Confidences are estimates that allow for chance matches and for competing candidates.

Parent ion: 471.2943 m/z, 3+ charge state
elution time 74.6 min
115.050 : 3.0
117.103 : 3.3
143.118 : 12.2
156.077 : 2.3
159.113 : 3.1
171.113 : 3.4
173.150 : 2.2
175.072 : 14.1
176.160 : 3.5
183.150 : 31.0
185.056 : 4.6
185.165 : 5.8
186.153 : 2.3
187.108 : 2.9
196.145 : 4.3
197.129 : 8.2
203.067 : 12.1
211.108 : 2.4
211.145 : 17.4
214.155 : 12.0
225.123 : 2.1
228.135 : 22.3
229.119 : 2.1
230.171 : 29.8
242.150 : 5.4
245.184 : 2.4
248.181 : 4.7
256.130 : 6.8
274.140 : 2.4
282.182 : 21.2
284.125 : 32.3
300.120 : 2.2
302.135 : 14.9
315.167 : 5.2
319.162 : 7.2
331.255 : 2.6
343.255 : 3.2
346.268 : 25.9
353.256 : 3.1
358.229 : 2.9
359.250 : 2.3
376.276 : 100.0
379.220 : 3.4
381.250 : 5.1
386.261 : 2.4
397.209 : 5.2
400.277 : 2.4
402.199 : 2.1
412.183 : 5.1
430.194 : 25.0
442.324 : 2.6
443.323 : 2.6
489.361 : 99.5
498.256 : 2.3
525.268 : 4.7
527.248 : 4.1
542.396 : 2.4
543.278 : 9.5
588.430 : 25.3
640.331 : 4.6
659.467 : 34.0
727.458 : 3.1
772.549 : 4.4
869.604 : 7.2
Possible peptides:
1. DSVQIPIAVLK[+229.1629], probability 0.99
Mods: a TMT 6/10/11-plex tag on K11
Precursor mass error: -2.7 ppm
Explained intensity: 82%
Backbone bonds with an ion: 9 of 10
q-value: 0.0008
Source protein: Nucleoplasmin-like protein (Nlp, Q27415)
Position in protein: 58-68
Species: Drosophila melanogaster
Residues whose order the peaks leave open: D1-S2
Annotation: 143.118 is internal AV-CO, 159.113 is internal SV-CO, 171.113 is internal AV, 175.072 is a2, 183.150 is internal IP-CO, 185.056 is b2-H2O, 187.108 is internal SV, 203.067 is b2, 211.145 is internal IP, 214.155 is internal QI-CO, 228.135 is internal VQ, 230.171 is whole tag, 242.150 is internal QI, 245.184 is y2^2, 274.140 is a3, 282.182 is internal PIA, 284.125 is b3-H2O, 302.135 is b3, 315.167 is internal SVQ, 359.250 is y1-NH3, 376.276 is y1, 381.250 is internal PIAV, 402.199 is a4, 412.183 is b4-H2O, 430.194 is b4, 489.361 is y2, 525.268 is b5-H2O, 543.278 is b5, 588.430 is y3, 640.331 is b6, 659.467 is y4, 772.549 is y5, 869.604 is y6

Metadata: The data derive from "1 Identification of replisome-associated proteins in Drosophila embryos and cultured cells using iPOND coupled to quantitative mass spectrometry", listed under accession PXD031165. Source species: Drosophila melanogaster. Sample details: extract: iPOND streptavidin pull-down of EdU-labelled nascent chromatin; multiplexed conditions: EdU pulse and thymidine chase replicates. Digestion protease: trypsin. Ions fragmented via HCD.